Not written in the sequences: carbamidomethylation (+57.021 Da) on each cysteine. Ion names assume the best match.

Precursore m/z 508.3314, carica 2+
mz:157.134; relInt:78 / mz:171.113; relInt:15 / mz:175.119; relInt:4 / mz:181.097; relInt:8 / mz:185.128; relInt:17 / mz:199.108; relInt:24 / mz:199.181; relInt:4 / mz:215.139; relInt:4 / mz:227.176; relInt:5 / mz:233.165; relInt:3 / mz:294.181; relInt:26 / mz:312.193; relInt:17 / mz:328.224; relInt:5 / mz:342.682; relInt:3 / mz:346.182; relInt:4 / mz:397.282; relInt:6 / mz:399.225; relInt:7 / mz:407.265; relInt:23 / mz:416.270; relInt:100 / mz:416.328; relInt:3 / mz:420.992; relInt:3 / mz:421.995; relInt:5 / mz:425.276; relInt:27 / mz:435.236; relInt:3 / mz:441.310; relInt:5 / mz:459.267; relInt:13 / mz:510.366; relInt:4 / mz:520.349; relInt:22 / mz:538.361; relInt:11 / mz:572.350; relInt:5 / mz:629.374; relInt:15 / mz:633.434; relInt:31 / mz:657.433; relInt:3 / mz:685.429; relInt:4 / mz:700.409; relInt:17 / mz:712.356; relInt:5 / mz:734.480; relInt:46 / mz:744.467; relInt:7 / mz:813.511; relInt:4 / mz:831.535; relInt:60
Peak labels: 157.134 (a2), 171.113 (internal PT-CO), 181.097 (internal PT-H2O), 185.128 (b2), 199.108 (internal PT), 199.181 (internal II-CO), 215.139 (internal TI), 227.176 (internal II), 294.181 (y2), 312.193 (internal IPT), 328.224 (internal TII), 407.265 (y3), 416.270 (y7²⁺), 425.276 (internal IPTI), 441.310 (internal TIIL), 520.349 (y4), 538.361 (internal PTIIL), 633.434 (y5), 685.429 (internal PTIILF), 734.480 (y6), 831.535 (y7)
Peptide call: AIPTIILFK
Posterior probability: 99%
Modified residues: none; Precursor mass error: +0.5 ppm; Cleavages seen: 6 of 8; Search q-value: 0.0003; Organism: Aquifex aeolicus; Neutral mass: 1014.648 Da

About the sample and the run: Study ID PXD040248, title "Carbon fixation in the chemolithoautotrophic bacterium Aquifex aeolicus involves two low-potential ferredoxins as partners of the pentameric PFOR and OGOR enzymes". Sample source (organism): Aquifex aeolicus. The protein sample was treated with trypsin for digestion. Recorded with HCD fragmentation (instrument: Q Exactive).